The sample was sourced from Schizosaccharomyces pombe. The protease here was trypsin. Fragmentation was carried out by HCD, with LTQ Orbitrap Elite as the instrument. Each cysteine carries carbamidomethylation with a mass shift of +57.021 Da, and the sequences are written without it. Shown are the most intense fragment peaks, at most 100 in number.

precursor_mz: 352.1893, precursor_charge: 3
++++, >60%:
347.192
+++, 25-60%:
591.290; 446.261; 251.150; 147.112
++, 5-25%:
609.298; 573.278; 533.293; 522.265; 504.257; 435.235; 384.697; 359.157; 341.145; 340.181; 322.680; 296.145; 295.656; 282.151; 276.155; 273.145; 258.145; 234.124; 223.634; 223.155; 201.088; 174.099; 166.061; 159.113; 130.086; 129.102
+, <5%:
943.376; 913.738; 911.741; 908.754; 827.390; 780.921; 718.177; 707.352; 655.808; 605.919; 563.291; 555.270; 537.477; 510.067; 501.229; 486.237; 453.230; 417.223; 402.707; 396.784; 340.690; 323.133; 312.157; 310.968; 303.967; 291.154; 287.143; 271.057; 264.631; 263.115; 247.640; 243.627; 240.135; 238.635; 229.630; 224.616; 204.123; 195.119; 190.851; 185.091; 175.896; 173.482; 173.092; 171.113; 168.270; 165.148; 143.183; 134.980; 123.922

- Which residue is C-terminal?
  K, lysine.

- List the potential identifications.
  IHPSSSVAEK
Confidence in the match: 99%

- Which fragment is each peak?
  y1-H2O+: 129.10
y1-NH3+: 130.09
y1+: 147.11
internal-VA: 171.11
internal-AE-CO: 173.09
y3++: 174.10
internal-PS: 185.09
internal-AE: 201.09
a2+: 223.16
y4++: 223.63
b2+: 251.15
y2-H2O+: 258.15
y2+: 276.16
b6-H2O++: 296.15
y3+: 347.19
internal-PSSS: 359.16
y8++: 402.71
b4-H2O+: 417.22
b4+: 435.24
y4+: 446.26
b5-H2O+: 504.26
b5+: 522.27
y5+: 533.29
b6-H2O+: 591.29
b6+: 609.30
y7+: 707.35